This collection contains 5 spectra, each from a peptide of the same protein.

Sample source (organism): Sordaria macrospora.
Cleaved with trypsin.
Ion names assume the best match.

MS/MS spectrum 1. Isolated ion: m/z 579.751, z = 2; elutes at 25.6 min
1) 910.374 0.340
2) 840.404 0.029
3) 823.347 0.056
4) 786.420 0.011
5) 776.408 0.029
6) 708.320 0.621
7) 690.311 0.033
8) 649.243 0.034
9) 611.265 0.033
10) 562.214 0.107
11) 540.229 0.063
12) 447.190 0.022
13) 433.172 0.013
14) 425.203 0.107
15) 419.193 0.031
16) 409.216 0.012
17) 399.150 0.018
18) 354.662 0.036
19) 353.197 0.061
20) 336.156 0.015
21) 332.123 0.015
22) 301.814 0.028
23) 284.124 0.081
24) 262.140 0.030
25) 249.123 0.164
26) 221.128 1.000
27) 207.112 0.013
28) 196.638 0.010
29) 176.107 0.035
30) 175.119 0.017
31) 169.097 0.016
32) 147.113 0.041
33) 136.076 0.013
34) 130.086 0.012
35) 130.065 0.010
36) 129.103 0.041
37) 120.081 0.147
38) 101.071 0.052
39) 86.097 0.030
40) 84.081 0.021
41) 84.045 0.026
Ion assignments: 147.113 y1; 262.140 y2; 425.203 y3; 540.229 y4; 611.265 y5; 708.320 y6; 354.662 y6^2; 823.347 y7; 910.374 y8; 249.123 b2; 336.156 b3; 129.103 y1-18; 130.086 y1-17; 690.311 y6-18; 433.172 b4-18; 221.128 a2; 169.097 internal PA; 284.124 internal DPA; 399.150 internal DPAD; 447.190 internal FSDP; 562.214 internal PADYD; 84.081 imm K-17; 120.081 imm F; 136.076 imm Y
Proposed peptides:
  TFSDPADYDK 0.99

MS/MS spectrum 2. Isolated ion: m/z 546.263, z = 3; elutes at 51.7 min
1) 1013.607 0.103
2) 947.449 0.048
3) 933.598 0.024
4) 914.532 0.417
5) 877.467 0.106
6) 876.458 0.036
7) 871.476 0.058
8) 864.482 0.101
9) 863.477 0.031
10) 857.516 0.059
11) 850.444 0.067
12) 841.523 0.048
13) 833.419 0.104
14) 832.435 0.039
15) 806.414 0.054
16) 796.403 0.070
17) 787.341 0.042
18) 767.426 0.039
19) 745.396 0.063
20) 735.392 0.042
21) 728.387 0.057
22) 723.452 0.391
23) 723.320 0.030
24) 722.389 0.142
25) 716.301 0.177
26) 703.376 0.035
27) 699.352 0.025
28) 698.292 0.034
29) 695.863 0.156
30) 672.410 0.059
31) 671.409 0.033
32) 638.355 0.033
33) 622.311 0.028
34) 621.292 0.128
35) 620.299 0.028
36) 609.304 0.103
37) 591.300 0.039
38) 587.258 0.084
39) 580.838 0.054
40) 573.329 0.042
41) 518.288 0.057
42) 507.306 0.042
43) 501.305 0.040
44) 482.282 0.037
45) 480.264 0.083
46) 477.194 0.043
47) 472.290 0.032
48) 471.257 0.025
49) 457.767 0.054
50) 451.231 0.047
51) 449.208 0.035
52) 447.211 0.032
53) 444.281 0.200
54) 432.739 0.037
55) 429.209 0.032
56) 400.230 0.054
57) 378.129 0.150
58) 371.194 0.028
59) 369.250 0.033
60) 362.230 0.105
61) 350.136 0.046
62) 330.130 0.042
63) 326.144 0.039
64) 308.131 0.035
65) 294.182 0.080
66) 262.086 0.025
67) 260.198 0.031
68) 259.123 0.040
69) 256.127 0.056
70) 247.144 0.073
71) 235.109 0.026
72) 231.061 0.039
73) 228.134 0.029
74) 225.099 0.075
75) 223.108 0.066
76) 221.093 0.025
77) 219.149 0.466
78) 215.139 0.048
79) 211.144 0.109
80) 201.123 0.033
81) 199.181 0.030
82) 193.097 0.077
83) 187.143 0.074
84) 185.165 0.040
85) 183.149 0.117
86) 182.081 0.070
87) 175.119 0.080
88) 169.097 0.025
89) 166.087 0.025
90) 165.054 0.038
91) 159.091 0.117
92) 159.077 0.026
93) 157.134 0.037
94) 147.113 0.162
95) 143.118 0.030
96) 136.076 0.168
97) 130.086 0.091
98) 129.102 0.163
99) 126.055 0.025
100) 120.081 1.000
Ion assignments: 147.113 y1; 294.182 y2; 480.264 y3; 609.304 y4; 722.389 y5; 850.444 y6; 225.099 b2; 326.144 b3; 587.258 b5; 716.301 b6; 787.341 b7; 129.102 y1-18; 130.086 y1-17; 832.435 y6-18; 833.419 y6-17; 698.292 b6-18; 371.194 internal QIE; 120.081 imm F; 159.091 imm W
Proposed peptides:
  SHTFNEAQIEWFK 0.99

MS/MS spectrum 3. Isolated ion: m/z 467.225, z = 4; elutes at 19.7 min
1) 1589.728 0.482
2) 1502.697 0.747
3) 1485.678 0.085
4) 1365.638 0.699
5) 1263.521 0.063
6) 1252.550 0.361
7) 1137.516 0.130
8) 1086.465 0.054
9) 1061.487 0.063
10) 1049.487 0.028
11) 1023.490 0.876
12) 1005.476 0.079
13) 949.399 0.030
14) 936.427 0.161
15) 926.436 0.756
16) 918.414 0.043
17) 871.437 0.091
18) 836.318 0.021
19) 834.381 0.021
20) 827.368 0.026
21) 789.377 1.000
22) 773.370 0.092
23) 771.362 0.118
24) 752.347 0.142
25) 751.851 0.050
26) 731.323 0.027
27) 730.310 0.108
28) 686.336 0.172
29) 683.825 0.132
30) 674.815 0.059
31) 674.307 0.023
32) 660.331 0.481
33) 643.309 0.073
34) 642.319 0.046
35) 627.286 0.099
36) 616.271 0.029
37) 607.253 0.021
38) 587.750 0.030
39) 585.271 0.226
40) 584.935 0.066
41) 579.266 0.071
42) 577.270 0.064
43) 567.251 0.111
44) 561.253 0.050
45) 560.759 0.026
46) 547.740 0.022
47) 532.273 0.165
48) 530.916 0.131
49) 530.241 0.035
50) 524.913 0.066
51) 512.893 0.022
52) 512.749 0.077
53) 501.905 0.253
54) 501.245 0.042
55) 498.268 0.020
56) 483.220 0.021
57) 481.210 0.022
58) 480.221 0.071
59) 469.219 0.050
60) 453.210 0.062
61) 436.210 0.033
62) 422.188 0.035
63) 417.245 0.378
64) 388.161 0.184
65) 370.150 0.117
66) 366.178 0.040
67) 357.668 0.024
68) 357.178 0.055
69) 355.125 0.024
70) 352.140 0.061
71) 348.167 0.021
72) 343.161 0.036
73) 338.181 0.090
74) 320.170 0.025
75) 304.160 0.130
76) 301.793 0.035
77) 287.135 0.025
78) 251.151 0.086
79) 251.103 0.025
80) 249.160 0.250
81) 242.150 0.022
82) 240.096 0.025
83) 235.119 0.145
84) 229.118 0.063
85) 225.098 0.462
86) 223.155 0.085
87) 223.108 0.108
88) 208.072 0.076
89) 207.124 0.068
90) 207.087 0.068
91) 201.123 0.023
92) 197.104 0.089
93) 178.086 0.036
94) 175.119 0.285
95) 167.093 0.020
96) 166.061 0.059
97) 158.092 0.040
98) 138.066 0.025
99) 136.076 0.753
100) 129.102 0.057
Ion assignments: 175.119 y1; 304.160 y2; 417.245 y3; 532.273 y4; 660.331 y5; 789.377 y6; 926.436 y7; 1023.490 y8; 1252.550 y10; 1365.638 y11; 1502.697 y12; 751.851 y12^2; 1589.728 y13; 584.935 y14^3; 501.245 b4; 158.092 y1-17; 287.135 y2-17; 642.319 y5-18; 643.309 y5-17; 771.362 y6-18; 1005.476 y8-18; 560.759 y9-17^2; 674.815 y11-17^2; 1485.678 y12-17; 249.160 a2; 197.104 internal SH-28; 201.123 internal LD-28; 207.087 internal SH-18; 207.124 internal PH-28; 223.108 internal YS-28; 223.155 internal HL-28; 225.098 internal SH; 229.118 internal LD; 235.119 internal PH; 251.103 internal YS; 251.151 internal HL; 320.170 internal SHL-18; 338.181 internal SHL; 343.161 internal LDN; 357.178 internal QDI; 366.178 internal HLD; 370.150 internal YSH-18; 388.161 internal YSH; 453.210 internal SHLD; 480.221 internal HLDN; 136.076 imm Y
Proposed peptides:
  LYSHLDNPHEQDIER 0.99

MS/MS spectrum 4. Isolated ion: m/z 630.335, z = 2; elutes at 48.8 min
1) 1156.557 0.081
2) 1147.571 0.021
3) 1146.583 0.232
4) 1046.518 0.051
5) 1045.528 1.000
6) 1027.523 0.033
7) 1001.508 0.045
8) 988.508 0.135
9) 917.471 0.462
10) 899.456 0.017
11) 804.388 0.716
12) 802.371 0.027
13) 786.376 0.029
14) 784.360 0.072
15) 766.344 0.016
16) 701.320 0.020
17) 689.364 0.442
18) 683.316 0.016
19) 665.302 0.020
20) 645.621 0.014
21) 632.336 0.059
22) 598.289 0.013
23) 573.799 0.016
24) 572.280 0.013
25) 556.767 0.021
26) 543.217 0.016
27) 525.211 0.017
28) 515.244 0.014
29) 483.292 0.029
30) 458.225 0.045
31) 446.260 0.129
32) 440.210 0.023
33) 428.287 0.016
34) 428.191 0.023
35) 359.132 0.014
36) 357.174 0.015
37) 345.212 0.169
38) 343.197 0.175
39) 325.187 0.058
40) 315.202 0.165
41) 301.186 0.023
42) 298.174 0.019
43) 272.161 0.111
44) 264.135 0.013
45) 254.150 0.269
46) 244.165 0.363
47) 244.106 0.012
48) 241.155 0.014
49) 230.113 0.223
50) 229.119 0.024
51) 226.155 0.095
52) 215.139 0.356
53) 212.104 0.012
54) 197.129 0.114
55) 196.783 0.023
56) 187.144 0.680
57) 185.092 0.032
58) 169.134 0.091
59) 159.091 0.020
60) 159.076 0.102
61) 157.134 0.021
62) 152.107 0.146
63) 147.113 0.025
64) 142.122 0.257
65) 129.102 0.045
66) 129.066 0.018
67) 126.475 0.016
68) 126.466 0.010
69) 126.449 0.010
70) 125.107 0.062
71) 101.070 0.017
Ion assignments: 147.113 y1; 244.165 y2; 345.212 y3; 446.260 y4; 632.336 y5; 689.364 y6; 804.388 y7; 917.471 y8; 988.508 y9; 1045.528 y10; 1146.583 y11; 215.139 b2; 272.161 b3; 343.197 b4; 129.102 y1-18; 226.155 y2-18; 786.376 y7-18; 899.456 y8-18; 1027.523 y10-18; 197.129 b2-18; 254.150 b3-18; 325.187 b4-18; 187.144 a2; 315.202 a4; 101.070 internal GA-28; 129.066 internal GA; 159.076 internal TG; 212.104 internal TGA-18; 229.119 internal LN[+0.9840]; 230.113 internal TGA; 244.106 internal GW; 357.174 internal GALN[+0.9840]; 359.132 internal N[+0.9840]GW; 159.091 imm W
Proposed peptides:
  LTGALN[+0.9840]GWTTPK 0.99

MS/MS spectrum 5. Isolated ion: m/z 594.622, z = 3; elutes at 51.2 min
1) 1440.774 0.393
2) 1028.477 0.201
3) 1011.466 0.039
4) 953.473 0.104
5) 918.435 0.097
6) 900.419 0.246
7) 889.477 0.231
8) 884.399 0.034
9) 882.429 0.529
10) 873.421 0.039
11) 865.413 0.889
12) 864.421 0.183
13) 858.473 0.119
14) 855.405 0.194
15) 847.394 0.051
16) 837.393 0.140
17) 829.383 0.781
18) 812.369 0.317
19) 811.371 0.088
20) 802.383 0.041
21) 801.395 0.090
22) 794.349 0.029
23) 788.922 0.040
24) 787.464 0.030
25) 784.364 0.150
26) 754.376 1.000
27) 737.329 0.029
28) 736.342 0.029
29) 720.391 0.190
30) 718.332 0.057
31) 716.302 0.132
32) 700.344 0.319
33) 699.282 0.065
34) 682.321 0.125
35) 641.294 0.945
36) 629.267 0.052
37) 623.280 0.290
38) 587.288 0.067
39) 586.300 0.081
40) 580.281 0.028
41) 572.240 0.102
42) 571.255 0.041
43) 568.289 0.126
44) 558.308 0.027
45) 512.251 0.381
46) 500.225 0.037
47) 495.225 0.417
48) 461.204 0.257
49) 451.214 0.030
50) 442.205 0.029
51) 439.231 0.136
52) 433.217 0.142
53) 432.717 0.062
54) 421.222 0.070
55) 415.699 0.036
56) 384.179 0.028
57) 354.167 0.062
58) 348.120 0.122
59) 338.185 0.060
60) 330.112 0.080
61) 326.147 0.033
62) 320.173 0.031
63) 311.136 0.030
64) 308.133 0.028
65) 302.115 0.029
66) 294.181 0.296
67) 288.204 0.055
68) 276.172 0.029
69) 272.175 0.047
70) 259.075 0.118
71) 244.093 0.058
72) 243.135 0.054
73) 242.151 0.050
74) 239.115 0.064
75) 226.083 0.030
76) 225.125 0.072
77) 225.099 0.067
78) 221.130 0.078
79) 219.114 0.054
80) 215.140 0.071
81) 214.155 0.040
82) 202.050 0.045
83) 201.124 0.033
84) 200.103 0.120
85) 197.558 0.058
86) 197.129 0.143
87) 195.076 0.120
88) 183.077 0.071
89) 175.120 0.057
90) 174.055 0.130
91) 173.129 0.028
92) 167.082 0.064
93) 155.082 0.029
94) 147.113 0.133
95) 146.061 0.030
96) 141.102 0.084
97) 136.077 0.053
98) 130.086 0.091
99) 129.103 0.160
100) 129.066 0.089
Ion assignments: 147.113 y1; 294.181 y2; 512.251 y3; 641.294 y4; 754.376 y5; 882.429 y6; 953.473 y7; 201.124 b2; 338.185 b3; 439.231 b4; 586.300 b5; 700.344 b6; 829.383 b7; 900.419 b8; 1028.477 b9; 129.103 y1-18; 130.086 y1-17; 276.172 y2-18; 495.225 y3-17; 623.280 y4-18; 864.421 y6-18; 865.413 y6-17; 432.717 y6-18^2; 320.173 b3-18; 421.222 b4-18; 568.289 b5-18; 811.371 b7-18; 442.205 b8-17^2; 1011.466 b9-17; 173.129 a2; 200.103 internal AQ; 214.155 internal QI-28; 215.140 internal IE-28; 225.099 internal SH; 225.125 internal IE-18; 226.083 internal NE-18; 239.115 internal HT; 242.151 internal QI; 243.135 internal IE; 244.093 internal NE; 308.133 internal SHT-18; 326.147 internal SHT; 348.120 internal EW[+31.9898]; 461.204 internal IEW[+31.9898]; 500.225 internal HTFN
Proposed peptides:
  LSHTFNEAQIEW[+31.9898]FK 0.90

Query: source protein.
Aconitate hydratase, mitochondrial (SMACR_03518, A0A8S9A201).

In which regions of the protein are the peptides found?
LYSHLDNPHEQDIER (74-88), LTGALNGWTTPK (238-249), TFSDPADYDK (675-684), LSHTFNEAQIEWFK (720-733), SHTFNEAQIEWFK (721-733).

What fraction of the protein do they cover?
They cover 7% of the protein, 51 of its 747 residues.